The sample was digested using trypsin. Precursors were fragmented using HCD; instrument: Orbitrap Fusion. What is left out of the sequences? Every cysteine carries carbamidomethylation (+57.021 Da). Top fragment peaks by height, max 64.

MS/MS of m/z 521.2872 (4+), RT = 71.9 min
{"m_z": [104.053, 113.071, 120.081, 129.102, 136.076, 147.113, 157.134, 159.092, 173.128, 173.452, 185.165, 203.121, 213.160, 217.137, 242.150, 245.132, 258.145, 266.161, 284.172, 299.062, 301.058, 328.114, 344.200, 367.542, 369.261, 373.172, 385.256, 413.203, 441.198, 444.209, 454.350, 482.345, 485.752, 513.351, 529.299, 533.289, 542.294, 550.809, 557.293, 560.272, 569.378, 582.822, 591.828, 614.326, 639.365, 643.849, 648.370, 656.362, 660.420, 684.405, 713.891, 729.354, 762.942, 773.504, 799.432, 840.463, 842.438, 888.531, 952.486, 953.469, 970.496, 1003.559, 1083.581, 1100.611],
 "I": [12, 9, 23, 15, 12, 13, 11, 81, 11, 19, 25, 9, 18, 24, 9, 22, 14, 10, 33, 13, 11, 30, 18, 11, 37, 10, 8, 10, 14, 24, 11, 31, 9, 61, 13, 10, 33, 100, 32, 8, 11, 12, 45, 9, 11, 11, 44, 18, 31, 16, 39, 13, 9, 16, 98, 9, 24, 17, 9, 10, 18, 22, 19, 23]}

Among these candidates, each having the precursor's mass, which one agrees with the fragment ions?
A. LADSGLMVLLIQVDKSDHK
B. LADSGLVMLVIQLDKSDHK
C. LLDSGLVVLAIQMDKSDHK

LADSGLVMLVIQLDKSDHK, listed as B. A count of matched b and y ions gives 8 for A, 15 for B and 4 for C.

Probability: 99%
Labelled peaks:
m/z 147.113: y1 +K
m/z 284.172: y2 +H
m/z 614.326: y5 +KSD
m/z 729.354: y6 +D
m/z 842.438: y7 +L
m/z 970.496: y8 +Q
m/z 485.752: y8++
m/z 1083.581: y9 +I
m/z 542.294: y9++
m/z 591.828: y10++ +V
m/z 648.370: y11++ +L
m/z 713.891: y12++ +M
m/z 444.209: b5
m/z 557.293: b6 +L
m/z 656.362: b7 +V
m/z 129.102: y1-H2O
m/z 266.161: y2-H2O
m/z 952.486: y8-H2O
m/z 953.469: y8-NH3
m/z 533.289: y9-H2O++
m/z 582.822: y10-H2O++
m/z 639.365: y11-H2O++
m/z 157.134: a2
m/z 529.299: a6
m/z 258.145: internal SGL
m/z 344.200: internal LVM
m/z 373.172: internal DSGL
m/z 104.053: imm M